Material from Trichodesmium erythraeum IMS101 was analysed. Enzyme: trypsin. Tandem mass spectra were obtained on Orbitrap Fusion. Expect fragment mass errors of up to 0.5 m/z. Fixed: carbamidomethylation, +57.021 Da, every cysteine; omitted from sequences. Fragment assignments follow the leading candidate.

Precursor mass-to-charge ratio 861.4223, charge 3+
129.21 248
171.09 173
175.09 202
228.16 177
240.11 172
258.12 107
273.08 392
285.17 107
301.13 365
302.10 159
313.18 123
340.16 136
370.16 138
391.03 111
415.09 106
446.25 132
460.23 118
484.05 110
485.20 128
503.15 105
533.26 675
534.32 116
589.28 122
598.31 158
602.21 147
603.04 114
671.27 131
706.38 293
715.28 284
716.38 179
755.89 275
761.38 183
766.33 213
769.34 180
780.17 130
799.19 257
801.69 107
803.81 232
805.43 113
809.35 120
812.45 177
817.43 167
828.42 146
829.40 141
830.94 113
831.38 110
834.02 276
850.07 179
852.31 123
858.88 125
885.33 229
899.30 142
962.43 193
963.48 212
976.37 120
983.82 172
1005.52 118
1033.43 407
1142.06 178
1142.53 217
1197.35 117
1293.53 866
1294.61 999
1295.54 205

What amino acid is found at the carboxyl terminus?
That is arginine (R).

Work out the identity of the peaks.
1293.53: y(12)
533.26: y(5)
1033.43: y(10)
273.08: a(2)
301.13: b(2)
715.28: b(6)
885.33: b(8)
766.33: b(13)-H2O++
175.09: y(1)
962.43: y(9)
761.38: y(7)
1142.06: y(21)++
602.21: b(5)
828.42: b(7)
858.88: b(15)-H2O++
534.32: y(5) M+1
831.38: y(8)-NH3

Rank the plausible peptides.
{"HYTAELLGFEKPYANSLDGVSDR": "near certain"}

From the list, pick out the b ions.
b2, b5, b6, b7 and b8.

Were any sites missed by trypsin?
There are none.